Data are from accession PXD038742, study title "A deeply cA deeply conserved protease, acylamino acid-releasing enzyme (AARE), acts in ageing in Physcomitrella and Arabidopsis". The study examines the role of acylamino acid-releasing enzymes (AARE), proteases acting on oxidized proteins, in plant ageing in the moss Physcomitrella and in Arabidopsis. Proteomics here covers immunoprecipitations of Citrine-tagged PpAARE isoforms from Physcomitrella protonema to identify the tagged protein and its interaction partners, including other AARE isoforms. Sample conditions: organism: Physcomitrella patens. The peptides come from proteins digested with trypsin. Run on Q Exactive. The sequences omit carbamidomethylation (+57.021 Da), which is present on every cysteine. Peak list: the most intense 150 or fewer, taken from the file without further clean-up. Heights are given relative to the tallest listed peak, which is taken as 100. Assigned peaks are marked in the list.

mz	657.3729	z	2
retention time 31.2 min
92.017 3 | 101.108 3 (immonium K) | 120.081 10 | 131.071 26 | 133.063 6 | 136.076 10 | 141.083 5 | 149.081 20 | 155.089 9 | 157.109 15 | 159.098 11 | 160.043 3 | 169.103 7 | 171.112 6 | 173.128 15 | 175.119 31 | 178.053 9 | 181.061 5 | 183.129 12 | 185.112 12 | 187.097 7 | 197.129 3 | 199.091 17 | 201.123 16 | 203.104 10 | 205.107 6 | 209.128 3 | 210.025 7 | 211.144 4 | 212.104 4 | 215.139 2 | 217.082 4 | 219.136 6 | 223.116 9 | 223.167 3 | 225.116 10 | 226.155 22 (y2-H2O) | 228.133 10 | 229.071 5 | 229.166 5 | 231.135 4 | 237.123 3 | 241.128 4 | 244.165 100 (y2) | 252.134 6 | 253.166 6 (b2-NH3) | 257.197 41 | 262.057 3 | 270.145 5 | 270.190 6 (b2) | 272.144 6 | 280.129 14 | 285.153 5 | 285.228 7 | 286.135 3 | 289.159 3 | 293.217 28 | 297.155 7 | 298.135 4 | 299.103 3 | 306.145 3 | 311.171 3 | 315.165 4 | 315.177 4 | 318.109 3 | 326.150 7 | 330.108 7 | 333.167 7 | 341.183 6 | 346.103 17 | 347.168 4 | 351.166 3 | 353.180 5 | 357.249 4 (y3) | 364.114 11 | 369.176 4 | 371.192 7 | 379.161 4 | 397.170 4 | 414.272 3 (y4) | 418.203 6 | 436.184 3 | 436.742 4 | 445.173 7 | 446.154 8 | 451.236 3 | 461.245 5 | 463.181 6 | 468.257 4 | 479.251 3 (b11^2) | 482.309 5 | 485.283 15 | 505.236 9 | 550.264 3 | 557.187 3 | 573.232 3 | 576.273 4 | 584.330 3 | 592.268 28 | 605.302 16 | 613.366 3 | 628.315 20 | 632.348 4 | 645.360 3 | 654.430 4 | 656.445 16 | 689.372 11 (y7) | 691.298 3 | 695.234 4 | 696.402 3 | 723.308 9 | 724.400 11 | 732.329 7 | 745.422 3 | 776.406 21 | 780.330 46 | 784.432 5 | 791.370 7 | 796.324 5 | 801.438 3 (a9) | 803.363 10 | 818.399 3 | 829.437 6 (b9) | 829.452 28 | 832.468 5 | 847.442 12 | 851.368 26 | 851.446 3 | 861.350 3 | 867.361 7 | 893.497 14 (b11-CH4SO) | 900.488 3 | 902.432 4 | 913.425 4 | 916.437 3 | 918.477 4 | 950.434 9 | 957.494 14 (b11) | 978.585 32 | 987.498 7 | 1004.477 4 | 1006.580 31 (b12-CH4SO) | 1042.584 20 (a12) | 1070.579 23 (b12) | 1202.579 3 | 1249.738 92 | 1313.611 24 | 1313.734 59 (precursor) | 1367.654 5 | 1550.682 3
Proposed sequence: LRGIAGGM(+15.99)GAGLPK
Estimated probability: 0.90
Lower-ranked matches: -
PTMs: oxidation on M8 | Explained intensity: 22% | Backbone bonds with an ion: 6 of 13 | Neutral mass: 1312.731 Da